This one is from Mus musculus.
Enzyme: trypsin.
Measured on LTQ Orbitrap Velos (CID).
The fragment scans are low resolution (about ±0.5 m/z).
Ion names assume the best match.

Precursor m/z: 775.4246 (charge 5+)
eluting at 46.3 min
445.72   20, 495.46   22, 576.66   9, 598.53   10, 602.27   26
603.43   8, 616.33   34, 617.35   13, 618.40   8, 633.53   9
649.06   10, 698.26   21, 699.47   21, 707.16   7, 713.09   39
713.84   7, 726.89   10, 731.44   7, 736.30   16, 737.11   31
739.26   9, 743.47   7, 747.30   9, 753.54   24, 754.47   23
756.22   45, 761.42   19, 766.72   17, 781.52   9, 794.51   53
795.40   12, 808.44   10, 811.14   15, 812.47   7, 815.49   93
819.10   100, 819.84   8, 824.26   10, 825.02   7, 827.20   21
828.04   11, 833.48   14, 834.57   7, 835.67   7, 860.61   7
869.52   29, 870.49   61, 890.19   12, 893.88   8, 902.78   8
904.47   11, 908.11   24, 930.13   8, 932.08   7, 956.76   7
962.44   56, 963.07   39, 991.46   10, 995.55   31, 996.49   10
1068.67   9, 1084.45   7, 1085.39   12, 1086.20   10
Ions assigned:
833.48  y4+
904.47  y5+
649.06  y9++
737.11  y15+++
870.49  y19+++
908.11  y20+++
962.44  y21+++
995.55  y22+++
616.33  b4+
753.54  b5+
445.72  b6++
495.46  b7++
633.53  b9++
890.19  b14++
1068.67  b15++
713.09  b15+++
598.53  y8++ or b4-H2O+
617.35  b4+ isotope
834.57  y4+ isotope
Rank 1: (+229.16)-ALSDHHVYLEGTLLK(+229.16)PNMVTPGHAC(+125.05)TQK(+229.16) (0.99)
Monoisotopic mass: 3872.0686 Da; Backbone bonds with an ion: 12 of 27; Precursor neutral mass: 3872.087 Da; Order not fixed by the main ion series: A1-D4, E10-L13, P16-V19, T20-H23, C25-K28